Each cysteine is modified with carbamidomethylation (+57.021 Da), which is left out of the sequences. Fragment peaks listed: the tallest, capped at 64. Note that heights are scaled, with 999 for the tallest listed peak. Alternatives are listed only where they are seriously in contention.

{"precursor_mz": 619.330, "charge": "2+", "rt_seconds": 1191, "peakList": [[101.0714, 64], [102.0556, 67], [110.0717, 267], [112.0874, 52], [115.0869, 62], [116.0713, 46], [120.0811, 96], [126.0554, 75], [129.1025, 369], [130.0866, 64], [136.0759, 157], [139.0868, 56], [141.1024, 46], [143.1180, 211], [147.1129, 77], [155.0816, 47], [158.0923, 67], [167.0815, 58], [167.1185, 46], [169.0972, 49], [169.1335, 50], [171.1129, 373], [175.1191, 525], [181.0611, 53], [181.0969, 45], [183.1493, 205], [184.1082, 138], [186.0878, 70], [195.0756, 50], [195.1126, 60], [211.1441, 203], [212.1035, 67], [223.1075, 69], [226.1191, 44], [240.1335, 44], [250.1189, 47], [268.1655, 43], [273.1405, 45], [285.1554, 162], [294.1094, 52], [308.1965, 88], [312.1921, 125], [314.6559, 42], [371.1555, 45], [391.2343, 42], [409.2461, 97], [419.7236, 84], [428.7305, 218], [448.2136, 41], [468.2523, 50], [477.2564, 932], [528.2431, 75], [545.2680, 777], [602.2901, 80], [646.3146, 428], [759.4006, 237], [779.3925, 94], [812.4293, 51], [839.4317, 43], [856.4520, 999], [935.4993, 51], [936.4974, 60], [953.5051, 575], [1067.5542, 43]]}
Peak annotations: 856.4520 = y8 | 477.2564 = y9^2+ | 545.2680 = y5 | 953.5051 = y9 | 175.1191 = y1 | 646.3146 = y6 | 171.1129 = b2 | 759.4006 = y7 | 428.7305 = y8^2+ | 143.1180 = a2 | 183.1493 = internal-PL-CO | 211.1441 = internal-PL | 285.1554 = b3 | 184.1082 = internal-NP-CO | 312.1921 = internal-PLT | 409.2461 = internal-PPLT | 308.1965 = internal-PPL | 419.7236 = y8-H2O^2+ | 528.2431 = y5-NH3 | 186.0878 = internal-AN | 212.1035 = internal-NP | 158.0923 = y1-NH3 | 195.1126 = internal-PP | 936.4974 = y9-H2O isotope | 112.0874 = imm. R-NH3 | 935.4993 = y9-H2O | 468.2523 = y9-H2O^2+ | 169.0972 = internal-PA | 167.1185 = internal-PP-CO | 141.1024 = internal-PA-CO | 371.1555 = internal-PASD | 839.4317 = y8-NH3 | 1067.5542 = y10 | 314.6559 = y6-H2O^2+ | 448.2136 = y4
Peptide: VANPPLTPASDR
Match confidence: near certain
Mods: none; Chemical formula: C53H88N16O18; Share of listed intensity explained: 76%; Protein match: Zinc fingers and homeoboxes protein 2 (ZHX2, Q9Y6X8); Residues: 433-444; Neutral mass: 1236.645 Da; Order taken from the database: V1-A2, A9-D11

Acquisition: The sample originates from Homo sapiens. Experimental condition: material: peripheral blood mononuclear cells; treatment: inflammatory stimulation; extract: nuclear proteins; method: Q Exactive LC-MS/MS. The protease used was trypsin. The fragments were produced by HCD.